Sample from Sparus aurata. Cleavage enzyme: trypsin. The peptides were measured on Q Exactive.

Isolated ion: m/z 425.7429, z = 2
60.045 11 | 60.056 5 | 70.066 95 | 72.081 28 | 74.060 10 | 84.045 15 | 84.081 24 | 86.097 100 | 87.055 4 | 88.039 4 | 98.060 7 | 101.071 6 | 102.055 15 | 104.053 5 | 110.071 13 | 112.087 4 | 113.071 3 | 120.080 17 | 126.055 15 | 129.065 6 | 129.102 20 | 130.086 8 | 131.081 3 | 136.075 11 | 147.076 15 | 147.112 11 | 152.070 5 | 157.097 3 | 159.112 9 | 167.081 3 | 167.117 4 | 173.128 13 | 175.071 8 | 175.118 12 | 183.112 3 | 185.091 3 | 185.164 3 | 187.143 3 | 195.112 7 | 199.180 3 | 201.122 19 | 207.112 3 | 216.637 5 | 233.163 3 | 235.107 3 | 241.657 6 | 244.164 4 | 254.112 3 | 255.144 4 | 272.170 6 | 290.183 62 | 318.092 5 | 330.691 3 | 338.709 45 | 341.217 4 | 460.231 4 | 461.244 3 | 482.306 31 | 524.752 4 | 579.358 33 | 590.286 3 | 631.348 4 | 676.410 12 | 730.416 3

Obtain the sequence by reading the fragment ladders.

A neutral mass of 849.471 Da follows from the precursor at m/z 425.7429 with charge 2+.

y ladder, starting at 19.018 for water plus a proton, read from the C-terminus:
y1 175.118: +156.100 = R
y2 272.170: +97.052 = P
y4 482.306: +210.136 = a gap that fits L/I + P (order open)
y5 579.358: +97.052 = P
y6 676.410: +97.052 = P
Spacing between the final y ion and MH+: 174.07 = possibly S + S

That gives (174.07 Da)PP(210.136 Da)PR; these steps do not settle the rest.

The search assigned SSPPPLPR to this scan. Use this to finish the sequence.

- SS: calculated 174.064, observed 174.07
- PL: calculated 210.137, observed 210.136
Its calculated mass is 849.471 Da, and the precursor gives 849.471.

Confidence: 0.99
Ions assigned:
86.097,imm(L/I)
70.066,imm(P)
290.183,y5 2+
338.709,y6 2+
579.358,y5
482.306,y4
147.076,a2
676.410,y6
175.118,y1
60.045,a1
175.071,b2
195.112,internal PP
241.657,y4 2+
272.170,y2
167.117,internal PP-CO
112.087,imm(R-NH3)
255.144,y2-NH3
254.112,b3-H2O
167.081,internal SP-H2O
157.097,internal SP-CO
185.091,internal SP